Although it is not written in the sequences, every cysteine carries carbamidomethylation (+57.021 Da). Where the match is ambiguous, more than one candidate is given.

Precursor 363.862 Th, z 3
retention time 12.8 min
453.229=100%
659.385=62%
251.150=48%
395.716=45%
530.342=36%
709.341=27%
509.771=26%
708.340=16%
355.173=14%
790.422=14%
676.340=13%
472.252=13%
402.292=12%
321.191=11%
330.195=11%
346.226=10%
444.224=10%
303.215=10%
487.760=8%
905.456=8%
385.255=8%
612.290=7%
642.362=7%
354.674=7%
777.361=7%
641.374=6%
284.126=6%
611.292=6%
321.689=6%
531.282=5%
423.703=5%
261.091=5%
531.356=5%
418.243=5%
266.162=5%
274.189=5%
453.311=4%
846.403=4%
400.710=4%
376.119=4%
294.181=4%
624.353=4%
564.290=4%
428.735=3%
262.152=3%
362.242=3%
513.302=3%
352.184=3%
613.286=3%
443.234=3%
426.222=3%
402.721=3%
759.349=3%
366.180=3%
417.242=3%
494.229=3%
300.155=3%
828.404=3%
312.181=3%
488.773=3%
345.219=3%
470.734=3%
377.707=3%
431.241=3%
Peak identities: [(303.215, "y(2) +RK"), (530.342, "y(4) +QV"), (659.385, "y(5) +E"), (330.195, "y(5)++"), (790.422, "y(6) +M"), (395.716, "y(6)++"), (905.456, "y(7) +D"), (453.229, "y(7)++"), (509.771, "y(8)++ +L"), (300.155, "b(3) +ALD"), (385.255, "y(3)-NH3"), (641.374, "y(5)-H2O"), (642.362, "y(5)-NH3"), (321.191, "y(5)-H2O++"), (444.224, "y(7)-H2O++"), (261.091, "int(ME)"), (376.119, "int(DME)")]
Possible identities:
1) ALDMEQVRK, 0.99
Formula: C45H80N14O15S | Matched intensity: 54% | Cleavages seen: 6 of 8 | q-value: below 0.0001 | Source protein: Thioredoxin (trx, Q1CXA8) | Position in protein: 105-113 | Taxon: Myxococcus xanthus | Order not shown by the fragments: Q6-V7, R8-K9

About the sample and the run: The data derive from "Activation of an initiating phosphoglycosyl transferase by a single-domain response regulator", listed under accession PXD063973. Material from Myxococcus xanthus DK 1622 was analysed. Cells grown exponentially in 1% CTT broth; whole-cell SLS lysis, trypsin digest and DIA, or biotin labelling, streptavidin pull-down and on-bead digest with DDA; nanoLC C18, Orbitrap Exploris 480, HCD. Experimental condition: strain: DK1622 background; material: cells. Proteolytic enzyme: trypsin. Peptides were fragmented with HCD and the spectra were recorded on Orbitrap Exploris 480.